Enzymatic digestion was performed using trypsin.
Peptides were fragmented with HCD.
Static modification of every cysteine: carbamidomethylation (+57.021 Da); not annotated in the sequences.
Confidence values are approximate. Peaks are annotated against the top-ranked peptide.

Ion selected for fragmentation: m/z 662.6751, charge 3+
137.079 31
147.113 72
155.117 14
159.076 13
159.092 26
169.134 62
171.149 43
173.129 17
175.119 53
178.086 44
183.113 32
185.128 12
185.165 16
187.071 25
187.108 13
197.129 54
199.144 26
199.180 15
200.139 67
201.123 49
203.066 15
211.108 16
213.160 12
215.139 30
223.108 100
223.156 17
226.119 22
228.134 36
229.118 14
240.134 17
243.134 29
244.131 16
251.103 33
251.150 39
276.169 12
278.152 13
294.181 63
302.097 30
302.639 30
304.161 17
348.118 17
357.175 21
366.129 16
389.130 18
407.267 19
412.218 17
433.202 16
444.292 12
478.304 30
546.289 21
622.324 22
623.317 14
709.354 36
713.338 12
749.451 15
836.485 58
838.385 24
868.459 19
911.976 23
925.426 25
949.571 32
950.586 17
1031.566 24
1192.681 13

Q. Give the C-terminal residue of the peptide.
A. K, that is, lysine.

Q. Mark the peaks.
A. y1 +K (147.113), y2 +F (294.181), y3 +L (407.267), y4 +A (478.304), y7 +ASI (749.451), y8 +S (836.485), y9 +I (949.571), y11 +DK (1192.681), y16²⁺ (868.459), y17²⁺ +S (911.976), b2 +YS (251.103), b3 +D (366.129), y2-H2O (276.169), b3-H2O (348.118), a2 (223.108), DAD internal (302.097), SDAD internal (389.130)

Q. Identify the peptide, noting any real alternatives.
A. YSDADLEDKISASIALFK, probability 99%

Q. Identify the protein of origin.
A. Cullin 2 (EmuJ_000981400, A0A068YBE4), residues 425 to 442.